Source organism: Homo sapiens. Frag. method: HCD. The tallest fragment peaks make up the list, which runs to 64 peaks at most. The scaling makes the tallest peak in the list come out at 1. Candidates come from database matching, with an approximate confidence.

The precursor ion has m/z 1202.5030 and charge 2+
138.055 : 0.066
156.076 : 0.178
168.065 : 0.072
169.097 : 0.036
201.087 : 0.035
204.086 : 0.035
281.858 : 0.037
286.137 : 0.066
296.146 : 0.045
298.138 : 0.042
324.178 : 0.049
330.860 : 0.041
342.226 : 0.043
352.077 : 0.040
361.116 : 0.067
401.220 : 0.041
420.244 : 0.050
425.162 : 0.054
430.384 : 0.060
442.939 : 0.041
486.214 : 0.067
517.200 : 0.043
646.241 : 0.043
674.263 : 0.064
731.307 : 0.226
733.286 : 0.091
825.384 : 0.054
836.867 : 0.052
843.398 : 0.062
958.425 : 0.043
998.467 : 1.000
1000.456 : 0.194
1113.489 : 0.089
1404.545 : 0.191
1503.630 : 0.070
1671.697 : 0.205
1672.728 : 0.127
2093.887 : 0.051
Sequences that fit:
1) GDIAEC[Carbamidomethyl]SPAVC[Carbamidomethyl]MDPGLSNC[Carbamidomethyl]TIH [fairly confident, 90%]
Elemental formula: C96H154N28O36S4 | Monoisotopic mass: 2402.9963 Da | Error: -2.0 ppm | Share of listed intensity explained: 63% | Bond coverage: 10 of 21 | Precursor neutral mass: 2402.991 Da
Explained peaks:
138.055 : 0.066 unassigned
156.076 : 0.178 y1+
168.065 : 0.072 unassigned
169.097 : 0.036 int(PA)
201.087 : 0.035 int(AE)
204.086 : 0.035 unassigned
281.858 : 0.037 unassigned
286.137 : 0.066 b3+
296.146 : 0.045 unassigned
298.138 : 0.042 unassigned
324.178 : 0.049 unassigned
330.860 : 0.041 unassigned
342.226 : 0.043 unassigned
352.077 : 0.040 unassigned
361.116 : 0.067 int(AEC[Carbamidomethyl])
401.220 : 0.041 unassigned
420.244 : 0.050 unassigned
425.162 : 0.054 unassigned
430.384 : 0.060 unassigned
442.939 : 0.041 unassigned
486.214 : 0.067 b5+
517.200 : 0.043 unassigned
646.241 : 0.043 b6+
674.263 : 0.064 unassigned
731.307 : 0.226 y6+
733.286 : 0.091 b7+
825.384 : 0.054 unassigned
836.867 : 0.052 unassigned
843.398 : 0.062 unassigned
958.425 : 0.043 unassigned
998.467 : 1.000 y9+
1000.456 : 0.194 unassigned
1113.489 : 0.089 y10+
1404.545 : 0.191 y12+
1503.630 : 0.070 y13+
1671.697 : 0.205 y15+
1672.728 : 0.127 unassigned
2093.887 : 0.051 unassigned